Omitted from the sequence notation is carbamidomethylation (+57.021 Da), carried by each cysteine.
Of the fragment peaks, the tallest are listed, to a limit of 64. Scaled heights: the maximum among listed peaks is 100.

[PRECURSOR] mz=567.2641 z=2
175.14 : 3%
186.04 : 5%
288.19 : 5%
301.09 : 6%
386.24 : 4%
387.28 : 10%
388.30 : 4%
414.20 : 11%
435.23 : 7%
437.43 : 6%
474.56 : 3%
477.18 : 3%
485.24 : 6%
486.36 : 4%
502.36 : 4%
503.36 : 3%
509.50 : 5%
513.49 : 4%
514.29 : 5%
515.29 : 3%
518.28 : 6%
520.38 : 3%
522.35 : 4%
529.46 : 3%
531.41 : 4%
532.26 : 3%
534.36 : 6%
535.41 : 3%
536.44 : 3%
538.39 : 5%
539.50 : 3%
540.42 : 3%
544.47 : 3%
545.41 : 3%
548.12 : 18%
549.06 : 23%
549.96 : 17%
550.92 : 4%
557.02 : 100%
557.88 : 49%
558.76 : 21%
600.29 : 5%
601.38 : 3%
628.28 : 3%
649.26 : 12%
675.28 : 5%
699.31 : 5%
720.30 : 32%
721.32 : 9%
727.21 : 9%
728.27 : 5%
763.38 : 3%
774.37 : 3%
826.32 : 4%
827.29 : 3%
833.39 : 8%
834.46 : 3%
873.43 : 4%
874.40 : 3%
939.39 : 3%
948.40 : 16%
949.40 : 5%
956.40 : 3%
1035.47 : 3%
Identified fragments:
- 720.30: y6
- 948.40: y8
- 649.26: y5
- 414.20: b4
- 721.32: y6 iso1
- 833.39: y7
- 435.23: y3
- 301.09: b3
- 485.24: b5
- 534.36: y4
- 949.40: y8 iso1
- 699.31: b7
- 600.29: b6
- 186.04: b2
- 386.24: a4
- 834.46: y7 iso1
Putative peptide: NADIADVCQK
Estimated confidence: 99%
Not ruled out: none found
Formula: C45H76N14O18S; Theoretical neutral mass: 1132.5183 Da; Observed mass: 1132.514 Da

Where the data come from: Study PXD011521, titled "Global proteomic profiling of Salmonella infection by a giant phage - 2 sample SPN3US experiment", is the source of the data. Cells pelleted and boiled in SDS buffer; SDS-PAGE with six gel slices per lane; TCEP reduction, iodoacetamide alkylation, trypsin digestion; label-free HPLC-ESI-MS/MS on an LTQ Orbitrap Velos Pro. Protease: trypsin. Recorded on LTQ Orbitrap Velos. MS2 resolution: low (0.5 m/z tolerance).